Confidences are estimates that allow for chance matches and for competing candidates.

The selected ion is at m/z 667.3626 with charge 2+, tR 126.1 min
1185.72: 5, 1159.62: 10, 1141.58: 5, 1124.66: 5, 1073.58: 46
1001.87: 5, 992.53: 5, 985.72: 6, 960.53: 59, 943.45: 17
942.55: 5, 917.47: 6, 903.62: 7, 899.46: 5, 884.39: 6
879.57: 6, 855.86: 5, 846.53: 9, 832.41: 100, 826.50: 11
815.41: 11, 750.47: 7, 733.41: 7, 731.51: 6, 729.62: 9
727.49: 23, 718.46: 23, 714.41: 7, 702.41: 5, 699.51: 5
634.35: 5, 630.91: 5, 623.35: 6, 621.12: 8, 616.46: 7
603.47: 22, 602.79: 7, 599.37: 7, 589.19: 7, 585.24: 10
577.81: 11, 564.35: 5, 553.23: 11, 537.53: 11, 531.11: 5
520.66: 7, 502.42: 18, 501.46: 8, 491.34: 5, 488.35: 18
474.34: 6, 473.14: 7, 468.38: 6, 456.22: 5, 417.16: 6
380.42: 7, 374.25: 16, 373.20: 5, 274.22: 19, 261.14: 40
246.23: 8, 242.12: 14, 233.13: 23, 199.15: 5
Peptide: LFLQNDDTLVR
Posterior probability: 0.99
Mods: none
Chemical formula: C59H96N16O19
Monoisotopic mass: 1332.7038 Da
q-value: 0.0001
Measured neutral mass: 1332.711 Da
Fragment annotation: a2 = 233.13, b2 = 261.14, y2 = 274.22, b3 = 374.25, y4 = 488.35, b4 = 502.42, y9^2 = 537.53, b5-NH3 = 599.37, y5 = 603.47, b5 = 616.46, b6-NH3 = 714.41, y6 = 718.46, b6 = 731.51, y7-NH3 = 815.41, y7 = 832.41, b7 = 846.53, y8-H2O = 942.55, y8-NH3 = 943.45, y8 = 960.53, y9 = 1073.58, b10-H2O = 1141.58, b10 = 1159.62

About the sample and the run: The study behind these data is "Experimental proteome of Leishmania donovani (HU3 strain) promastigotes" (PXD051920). Taxon: Leishmania donovani. Digested with trypsin. Acquired on LTQ Orbitrap Velos. Fragment masses are of low resolution, good to about 0.5 m/z.